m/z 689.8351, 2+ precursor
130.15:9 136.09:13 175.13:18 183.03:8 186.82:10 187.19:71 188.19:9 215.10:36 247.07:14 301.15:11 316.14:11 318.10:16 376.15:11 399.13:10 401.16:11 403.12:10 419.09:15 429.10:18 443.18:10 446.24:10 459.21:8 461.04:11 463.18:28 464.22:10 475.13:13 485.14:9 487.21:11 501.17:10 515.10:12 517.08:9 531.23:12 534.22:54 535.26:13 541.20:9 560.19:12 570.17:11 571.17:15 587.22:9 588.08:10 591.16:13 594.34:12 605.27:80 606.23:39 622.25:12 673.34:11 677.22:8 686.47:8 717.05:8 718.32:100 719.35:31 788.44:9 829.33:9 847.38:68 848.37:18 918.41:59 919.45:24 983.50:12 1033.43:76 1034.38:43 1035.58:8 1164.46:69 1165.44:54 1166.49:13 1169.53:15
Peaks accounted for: 175.13 is y1 +R, 376.15 is y3 +NS, 463.18 is y4 +S, 534.22 is y5 +A, 605.27 is y6 +A, 718.32 is y7 +L, 847.38 is y8 +E, 918.41 is y9 +A, 1033.43 is y10 +D, 1164.46 is y11 +M, 215.10 is b2 +TL, 461.04 is b4 +MD, 587.22 is y6-H2O, 829.33 is y8-H2O, 443.18 is b4-H2O, 187.19 is a2, 318.10 is a3, 464.22 is y4 isotope, 535.26 is y5 isotope, 606.23 is y6 isotope, 719.35 is y7 isotope, 848.37 is y8 isotope, 919.45 is y9 isotope, 1034.38 is y10 isotope, 1165.44 is y11 isotope
Best hit: TLMDAELAASNSR
Est. probability: 0.99
Competing matches: none
Theoretical neutral mass: 1377.6558 Da
Explained intensity: 69%
Bond coverage: 10 of 12
Source protein: Daunorubicin resistance ABC transporter ATPase subunit (Tery_4160, Q10X58)
Location: 316-328
Protein's organism: Trichodesmium erythraeum
Order not shown by the fragments: T1-L2, N11-S12

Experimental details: Sample species: Trichodesmium erythraeum IMS101. Recorded for this sample: strain: IMS101. The protease used was trypsin. Spectra from Orbitrap Fusion. The fragment scans are low resolution (about ±0.5 m/z).